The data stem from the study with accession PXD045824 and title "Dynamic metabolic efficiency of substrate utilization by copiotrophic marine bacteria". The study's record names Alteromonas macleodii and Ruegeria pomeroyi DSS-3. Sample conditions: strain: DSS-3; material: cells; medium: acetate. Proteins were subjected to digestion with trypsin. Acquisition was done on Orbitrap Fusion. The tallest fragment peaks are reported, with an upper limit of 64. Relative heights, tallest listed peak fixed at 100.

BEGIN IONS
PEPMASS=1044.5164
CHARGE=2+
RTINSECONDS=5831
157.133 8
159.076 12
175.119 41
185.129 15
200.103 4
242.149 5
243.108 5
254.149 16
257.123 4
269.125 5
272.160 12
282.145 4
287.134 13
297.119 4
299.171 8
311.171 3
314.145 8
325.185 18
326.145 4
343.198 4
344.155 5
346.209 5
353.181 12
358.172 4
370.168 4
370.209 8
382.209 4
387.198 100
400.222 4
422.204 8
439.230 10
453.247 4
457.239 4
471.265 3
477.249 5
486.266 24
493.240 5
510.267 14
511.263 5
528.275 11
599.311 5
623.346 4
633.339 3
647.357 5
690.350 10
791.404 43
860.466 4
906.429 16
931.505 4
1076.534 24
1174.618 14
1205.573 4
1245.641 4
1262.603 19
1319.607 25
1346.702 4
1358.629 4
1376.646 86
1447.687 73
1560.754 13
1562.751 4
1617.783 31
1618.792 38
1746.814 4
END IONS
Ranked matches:
1. ALSAQGLAGGGEGIDTGFVPDR - 99%
Chemical formula: C89H142N26O32; Calculated monoisotopic mass: 2087.0283 Da; Intensity explained: 84%; Backbone bonds with an ion: 18 of 21; Source protein: Metallo-beta-lactamase family protein (SPO2174, Q5LRF5); Location: 117-138; Protein's organism: Ruegeria pomeroyi; Residues whose order the peaks leave open: A1-L2, G13-I14, P20-D21
Ion assignments:
387.198	y3+
1376.646	y14+
1447.687	y15+
791.404	y7+
175.119	y1+
1618.792	y17+ M+1
1617.783	y17+
1319.607	y13+
1076.534	y10+
486.266	y4+
1262.603	y12+
325.185	b4-H2O+
906.429	y8+
254.149	b3-H2O+
185.129	b2+
510.267	b6-H2O+
1560.754	y16+
287.134	int(SAQ)
159.076	int(SA)
272.160	b3+
528.275	b6+
690.350	y6+
157.133	a2+
299.171	int(QGL)
370.209	int(AQGL)
344.155	int(SAQG)
242.149	int(GLA)
269.125	int(SAQ-H2O)
453.247	b5-H2O+
623.346	b7-H2O+
200.103	int(AQ)
1205.573	y11+
400.222	int(LSAQ)
343.198	b4+
257.123	int(AQG)
370.168	y3-NH3+
1358.629	y14-H2O+
471.265	b5+
633.339	y5+
Further peaks fit a co-eluting peptide: ANGALDVTTAGSVANVGLMAQK, charge 2, m/z 1044.54; its peaks: b3+ 243.108, b4+ 314.145, y3+ 346.209, y4+ 477.249, y6+ 647.357, y8+ 860.466, y9+ 931.505, y12+ 1174.618, y14+ 1346.702